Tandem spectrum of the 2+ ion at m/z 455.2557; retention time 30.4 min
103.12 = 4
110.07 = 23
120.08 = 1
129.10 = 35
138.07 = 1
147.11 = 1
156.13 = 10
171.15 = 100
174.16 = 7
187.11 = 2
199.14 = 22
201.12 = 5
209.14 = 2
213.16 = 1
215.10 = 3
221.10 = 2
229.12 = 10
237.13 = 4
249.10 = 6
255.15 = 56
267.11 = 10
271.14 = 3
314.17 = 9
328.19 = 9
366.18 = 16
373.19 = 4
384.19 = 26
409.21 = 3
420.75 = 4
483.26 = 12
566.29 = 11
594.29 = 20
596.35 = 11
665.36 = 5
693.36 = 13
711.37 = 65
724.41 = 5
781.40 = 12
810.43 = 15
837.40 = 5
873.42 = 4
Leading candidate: VVDLVEHV [99%]
Mods: none
Calculated monoisotopic mass: 908.4967 Da
Precursor mass error: +0.1 ppm
Termini: one end was not made by the enzyme
Ions assigned:
- 110.07: Imm-H
- 171.15: a2
- 187.11: int. VD-28
- 199.14: b2
- 201.12: int. DL-28
- 213.16: int. LV
- 215.10: int. VD
- 229.12: int. DL
- 237.13: y2-18
- 249.10: int. EH-18
- 255.15: y2
- 267.11: int. EH
- 314.17: b3
- 328.19: int. VDL
- 366.18: y3-18
- 483.26: y4
- 596.35: y5
- 693.36: y6-18
- 711.37: y6
- 810.43: y7

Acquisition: Digestion: trypsin.